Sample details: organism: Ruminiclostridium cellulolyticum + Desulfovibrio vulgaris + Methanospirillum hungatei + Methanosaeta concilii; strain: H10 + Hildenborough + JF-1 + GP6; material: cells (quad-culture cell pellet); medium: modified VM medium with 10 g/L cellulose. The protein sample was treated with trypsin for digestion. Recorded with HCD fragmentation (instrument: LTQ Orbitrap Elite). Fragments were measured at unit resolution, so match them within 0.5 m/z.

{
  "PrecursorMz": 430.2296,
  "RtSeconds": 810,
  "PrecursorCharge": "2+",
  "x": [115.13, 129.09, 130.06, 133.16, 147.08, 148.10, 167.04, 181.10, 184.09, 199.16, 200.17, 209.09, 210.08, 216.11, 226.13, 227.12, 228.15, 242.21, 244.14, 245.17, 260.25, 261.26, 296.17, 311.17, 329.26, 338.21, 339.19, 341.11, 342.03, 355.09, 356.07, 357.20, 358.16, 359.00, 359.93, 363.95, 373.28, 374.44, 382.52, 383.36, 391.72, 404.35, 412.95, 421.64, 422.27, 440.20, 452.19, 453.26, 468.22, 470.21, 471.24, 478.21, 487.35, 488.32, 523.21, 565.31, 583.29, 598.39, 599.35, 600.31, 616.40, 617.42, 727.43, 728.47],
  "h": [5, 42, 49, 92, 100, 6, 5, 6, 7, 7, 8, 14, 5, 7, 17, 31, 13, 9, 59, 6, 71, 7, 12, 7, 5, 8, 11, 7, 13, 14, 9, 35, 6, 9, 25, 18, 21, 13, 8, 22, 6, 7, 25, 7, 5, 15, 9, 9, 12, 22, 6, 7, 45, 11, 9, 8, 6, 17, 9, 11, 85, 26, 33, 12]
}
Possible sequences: {"DQENIIK": "99%"}
Modified residues: none
Elemental formula: C36H62N10O14
Error: -0.1 ppm
Intensity explained: 50%
Backbone bonds with an ion: 5 of 6
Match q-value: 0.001
Measured neutral mass: 858.445 Da
Order not fixed by the main ion series: D1-Q2
Identified fragments:
147.08 y(1)
260.25 y(2)
373.28 y(3)
487.35 y(4)
616.40 y(5)
244.14 b(2)
600.31 b(5)
129.09 y(1)-H2O
242.21 y(2)-H2O
598.39 y(5)-H2O
226.13 b(2)-H2O
227.12 b(2)-NH3
355.09 b(3)-H2O
470.21 b(4)-NH3
583.29 b(5)-NH3
216.11 a(2)
471.24 b(4)-NH3+i
488.32 y(4)+i
617.42 y(5)+i